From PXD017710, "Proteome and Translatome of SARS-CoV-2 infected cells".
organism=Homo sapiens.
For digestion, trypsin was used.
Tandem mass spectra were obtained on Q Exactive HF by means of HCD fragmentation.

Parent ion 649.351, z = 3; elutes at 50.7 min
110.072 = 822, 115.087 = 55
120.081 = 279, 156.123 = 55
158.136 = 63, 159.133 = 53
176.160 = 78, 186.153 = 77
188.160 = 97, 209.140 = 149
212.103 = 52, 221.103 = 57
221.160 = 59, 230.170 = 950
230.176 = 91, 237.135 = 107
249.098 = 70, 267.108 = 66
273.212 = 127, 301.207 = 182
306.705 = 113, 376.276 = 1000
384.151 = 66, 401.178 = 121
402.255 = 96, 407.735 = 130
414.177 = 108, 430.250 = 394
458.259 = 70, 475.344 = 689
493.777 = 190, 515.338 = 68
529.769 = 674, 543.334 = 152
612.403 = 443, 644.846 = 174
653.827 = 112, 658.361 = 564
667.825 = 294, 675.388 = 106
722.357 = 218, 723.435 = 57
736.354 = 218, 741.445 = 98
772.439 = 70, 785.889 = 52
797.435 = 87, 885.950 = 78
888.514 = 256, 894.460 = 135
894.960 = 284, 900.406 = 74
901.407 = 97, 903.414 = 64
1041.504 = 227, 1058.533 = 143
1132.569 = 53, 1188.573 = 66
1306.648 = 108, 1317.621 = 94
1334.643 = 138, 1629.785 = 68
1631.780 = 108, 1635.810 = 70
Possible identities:
  (tmt)-AELDREDFEHVK(tmt) (prob. 0.99)
Chemical formula: C80[13C]8H138N20[15N]2O27 | Calculated mass: 1945.0311 Da | Share of listed intensity explained: 78% | Cleavages seen: 10 of 11 | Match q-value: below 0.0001 | Source protein: Cadherin-1 (CDH1, P12830) | Organism: Homo sapiens | Measured neutral mass: 1945.031 Da | Order not shown by the fragments: E6-D7
Peak assignments:
110.07: Imm-H
120.08: Imm-F
209.14: int(HV-28)
230.17: tag ion
237.14: int(HV)
249.10: int(EH-18)
267.11: int(EH)
273.21: a1
301.21: b1
306.71: y3^2+
376.28: y1
401.18: int(DRE)
402.26: a2
407.74: b5^2+
414.18: int(FEH)
430.25: b2
475.34: y2
515.34: a3
529.77: b7^2+
543.33: b3
612.40: y3
644.85: y8^2+
658.36: b4
667.83: b9^2+
723.44: y4-18
736.35: b10^2+
741.45: y4
785.89: b11^2+
797.44: b5-17
888.51: y5
1041.50: b7-17
1058.53: b7
1188.57: b8-17
1306.65: a9
1317.62: b9-17
1334.64: b9